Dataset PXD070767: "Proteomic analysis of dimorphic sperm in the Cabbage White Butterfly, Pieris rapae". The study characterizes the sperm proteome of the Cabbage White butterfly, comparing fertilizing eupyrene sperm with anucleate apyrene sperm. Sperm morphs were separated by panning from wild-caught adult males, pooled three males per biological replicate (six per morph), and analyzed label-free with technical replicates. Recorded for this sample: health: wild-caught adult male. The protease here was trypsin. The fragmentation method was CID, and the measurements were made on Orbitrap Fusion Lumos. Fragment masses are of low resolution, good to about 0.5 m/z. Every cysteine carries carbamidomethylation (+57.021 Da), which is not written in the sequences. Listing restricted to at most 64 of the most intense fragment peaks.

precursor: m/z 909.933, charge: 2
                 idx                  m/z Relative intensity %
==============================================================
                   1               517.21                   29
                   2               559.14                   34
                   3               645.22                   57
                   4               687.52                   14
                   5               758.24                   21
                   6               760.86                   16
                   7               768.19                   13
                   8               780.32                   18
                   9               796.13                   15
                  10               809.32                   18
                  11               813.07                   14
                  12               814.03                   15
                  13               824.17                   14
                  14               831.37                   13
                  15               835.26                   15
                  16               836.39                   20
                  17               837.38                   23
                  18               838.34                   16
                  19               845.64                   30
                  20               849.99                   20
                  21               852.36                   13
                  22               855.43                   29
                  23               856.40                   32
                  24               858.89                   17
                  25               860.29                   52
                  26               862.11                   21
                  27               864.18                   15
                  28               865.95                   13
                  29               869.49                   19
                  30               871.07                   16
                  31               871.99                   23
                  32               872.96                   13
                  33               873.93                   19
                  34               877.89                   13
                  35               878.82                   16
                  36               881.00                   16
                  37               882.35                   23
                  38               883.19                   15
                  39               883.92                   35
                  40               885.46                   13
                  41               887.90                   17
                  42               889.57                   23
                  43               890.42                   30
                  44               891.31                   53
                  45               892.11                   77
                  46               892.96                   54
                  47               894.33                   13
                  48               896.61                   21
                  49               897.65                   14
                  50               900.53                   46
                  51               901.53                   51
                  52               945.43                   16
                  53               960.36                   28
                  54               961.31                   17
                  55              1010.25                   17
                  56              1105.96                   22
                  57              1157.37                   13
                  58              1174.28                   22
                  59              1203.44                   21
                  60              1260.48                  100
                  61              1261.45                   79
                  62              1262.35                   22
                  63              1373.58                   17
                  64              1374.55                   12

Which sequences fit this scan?
GSDWLGDQDSIQQLTR (confident, 99%)

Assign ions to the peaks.
517.21 (y4), 559.14 (b5), 645.22 (y5), 758.24 (y6), 780.32 (y13^2+), 900.53 (prec-H2O^2+), 960.36 (y8), 961.31 (y8 iso1), 1157.37 (b11-NH3), 1174.28 (b11), 1203.44 (y10), 1260.48 (y11), 1261.45 (y11 iso1), 1373.58 (y12), 1374.55 (y12 iso1)

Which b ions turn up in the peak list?
b5 and b11.